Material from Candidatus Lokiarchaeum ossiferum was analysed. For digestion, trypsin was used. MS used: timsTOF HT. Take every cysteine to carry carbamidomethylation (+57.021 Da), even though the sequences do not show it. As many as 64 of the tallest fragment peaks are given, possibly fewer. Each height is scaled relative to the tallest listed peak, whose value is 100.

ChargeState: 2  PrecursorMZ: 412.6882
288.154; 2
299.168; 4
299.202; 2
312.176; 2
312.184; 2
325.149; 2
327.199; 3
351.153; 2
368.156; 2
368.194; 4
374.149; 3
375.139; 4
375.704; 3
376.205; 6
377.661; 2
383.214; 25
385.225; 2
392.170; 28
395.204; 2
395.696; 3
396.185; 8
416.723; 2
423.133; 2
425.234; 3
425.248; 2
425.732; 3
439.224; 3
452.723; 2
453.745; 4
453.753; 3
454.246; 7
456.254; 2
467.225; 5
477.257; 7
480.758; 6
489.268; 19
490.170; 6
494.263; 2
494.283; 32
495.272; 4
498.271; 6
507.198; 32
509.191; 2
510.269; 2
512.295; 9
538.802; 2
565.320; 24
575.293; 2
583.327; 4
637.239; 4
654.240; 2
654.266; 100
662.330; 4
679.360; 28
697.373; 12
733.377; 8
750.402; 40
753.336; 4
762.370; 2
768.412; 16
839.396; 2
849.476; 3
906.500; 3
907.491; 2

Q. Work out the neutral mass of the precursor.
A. Evaluating 2 × (m/z − 1.00728) gives 823.362 Da.

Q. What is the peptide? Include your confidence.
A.
* AVFDCGR | 0.95

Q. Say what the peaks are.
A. y3+ +CGR (392.170), y4+ +D (507.198), y5+ +F (654.266), y6+ +V (753.336), y3-NH3+ (375.139), y4-NH3+ (490.170), y5-NH3+ (637.239), int FDC (423.133)

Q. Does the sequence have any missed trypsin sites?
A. None.